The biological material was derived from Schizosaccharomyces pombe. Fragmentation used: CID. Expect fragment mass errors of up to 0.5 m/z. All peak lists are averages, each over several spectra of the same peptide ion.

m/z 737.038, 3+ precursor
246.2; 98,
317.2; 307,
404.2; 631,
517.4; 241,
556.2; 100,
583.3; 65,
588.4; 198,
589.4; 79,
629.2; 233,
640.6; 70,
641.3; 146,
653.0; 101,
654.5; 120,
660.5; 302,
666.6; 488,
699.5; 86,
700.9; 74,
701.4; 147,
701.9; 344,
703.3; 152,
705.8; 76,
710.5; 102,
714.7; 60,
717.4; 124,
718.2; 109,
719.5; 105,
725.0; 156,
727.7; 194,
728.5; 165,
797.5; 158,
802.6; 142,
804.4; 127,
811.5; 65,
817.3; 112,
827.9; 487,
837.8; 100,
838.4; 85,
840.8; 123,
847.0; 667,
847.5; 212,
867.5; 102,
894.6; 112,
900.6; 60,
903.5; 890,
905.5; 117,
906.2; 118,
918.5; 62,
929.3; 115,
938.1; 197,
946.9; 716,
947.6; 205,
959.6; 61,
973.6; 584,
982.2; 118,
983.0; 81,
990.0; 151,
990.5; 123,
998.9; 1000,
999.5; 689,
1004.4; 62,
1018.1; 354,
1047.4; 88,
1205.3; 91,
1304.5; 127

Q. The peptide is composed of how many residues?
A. 22 residues in total.

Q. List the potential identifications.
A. VLPDGTYATESAVTSEALSAAR
Confidence: 0.99

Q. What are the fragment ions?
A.
y2	246.2
y3	317.2
y4	404.2
y5	517.4
y6	588.4
y7	717.4
y8	804.4
y9	905.5
y10	1004.4
y20++	998.9
b6	583.3
b8	817.3
b9	918.5
b10	1047.4
b13	1304.5
b13++	653.0
b14++	703.3
b16++	811.5
b17++	847.0
b18++	903.5
b19++	946.9
b21++	1018.1
y7-H2O	699.5
y20-H2O++	990.0
b9-H2O	900.6
b16-H2O++	802.6
b18-H2O++	894.6
b19-H2O++	938.1
b20-H2O++	973.6
y6 iso1	589.4

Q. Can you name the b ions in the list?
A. b6, b8, b9, b10, b13, b14, b16, b17, b18, b19 and b21.

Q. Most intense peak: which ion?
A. The peak at m/z 998.9 belongs to y20++, i.e. the last 20 residues (PDGTYATESAVTSEALSAAR), charge 2+.

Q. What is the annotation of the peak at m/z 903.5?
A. At m/z 903.5 the ion is b18++, which denotes the first 18 residues (VLPDGTYATESAVTSEAL), charge 2+.